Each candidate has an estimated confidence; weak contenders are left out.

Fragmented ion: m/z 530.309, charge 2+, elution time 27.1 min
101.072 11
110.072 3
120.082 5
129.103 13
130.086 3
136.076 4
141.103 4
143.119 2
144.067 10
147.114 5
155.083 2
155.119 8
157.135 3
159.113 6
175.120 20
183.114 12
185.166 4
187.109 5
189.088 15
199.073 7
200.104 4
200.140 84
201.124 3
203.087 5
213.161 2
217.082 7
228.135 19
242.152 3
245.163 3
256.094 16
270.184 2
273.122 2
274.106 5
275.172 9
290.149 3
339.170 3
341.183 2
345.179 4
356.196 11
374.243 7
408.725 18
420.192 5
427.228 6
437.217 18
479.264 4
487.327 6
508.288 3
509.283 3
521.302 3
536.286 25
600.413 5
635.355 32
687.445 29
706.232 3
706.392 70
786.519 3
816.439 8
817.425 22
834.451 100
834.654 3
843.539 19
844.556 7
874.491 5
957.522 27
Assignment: DTGVSILVGAK (prob. 65%); else DTGVSLLVGAK (prob. 30%)
Neutral mass: 1058.603 Da
Fragment ions (top candidate): 147.114 y1 +K, 275.172 y3 +GA, 374.243 y4 +V, 487.327 y5 +L, 600.413 y6 +I, 687.445 y7 +S, 786.519 y8 +V, 843.539 y9 +G, 217.082 b2 +DT, 274.106 b3 +G, 129.103 y1-H2O, 130.086 y1-NH3, 200.140 y2-H2O, 201.124 y2-NH3, 199.073 b2-H2O, 256.094 b3-H2O, 189.088 a2, 521.302 precursor-H2O++

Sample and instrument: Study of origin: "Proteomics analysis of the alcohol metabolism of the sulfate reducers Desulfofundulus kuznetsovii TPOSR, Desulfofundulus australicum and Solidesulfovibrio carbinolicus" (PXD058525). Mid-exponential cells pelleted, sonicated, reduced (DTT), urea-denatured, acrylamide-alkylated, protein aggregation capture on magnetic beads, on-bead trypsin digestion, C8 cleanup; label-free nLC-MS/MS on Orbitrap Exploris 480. Experimental condition: material: cells; genotype: wild type; treatment: electron donor: methanol; dose: 20 mM; medium: sulfate basal medium with cobalt and vitamin B12; time: mid-exponential phase. Enzyme: trypsin. Data were collected with HCD fragmentation on Orbitrap Exploris 480.